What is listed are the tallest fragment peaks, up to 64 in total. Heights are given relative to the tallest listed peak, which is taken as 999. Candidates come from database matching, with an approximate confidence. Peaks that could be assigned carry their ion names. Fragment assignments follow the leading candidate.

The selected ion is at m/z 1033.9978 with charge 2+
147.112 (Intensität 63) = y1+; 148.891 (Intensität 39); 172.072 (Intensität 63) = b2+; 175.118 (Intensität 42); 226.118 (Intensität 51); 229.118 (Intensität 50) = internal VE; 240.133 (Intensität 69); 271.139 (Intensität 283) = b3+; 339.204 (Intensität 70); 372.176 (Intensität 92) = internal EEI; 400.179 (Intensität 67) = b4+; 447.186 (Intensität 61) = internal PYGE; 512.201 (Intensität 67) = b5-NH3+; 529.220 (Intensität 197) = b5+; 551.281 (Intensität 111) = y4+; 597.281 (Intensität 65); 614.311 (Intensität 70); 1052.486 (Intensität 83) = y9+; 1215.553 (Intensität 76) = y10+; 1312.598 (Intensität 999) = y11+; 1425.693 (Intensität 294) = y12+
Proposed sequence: NGVEEILPYGELSDFEQK
P(correct): 0.99
Also possible: none close
Modifications: none | Elemental formula: C92H139N21O33 | Calculated monoisotopic mass: 2065.9844 Da | Precursor mass error: -1.6 ppm | Residues whose order the peaks leave open: N1-G2, G10-D14, F15-Q17

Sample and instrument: The proteins underwent trypsin digestion. MS used: Q Exactive.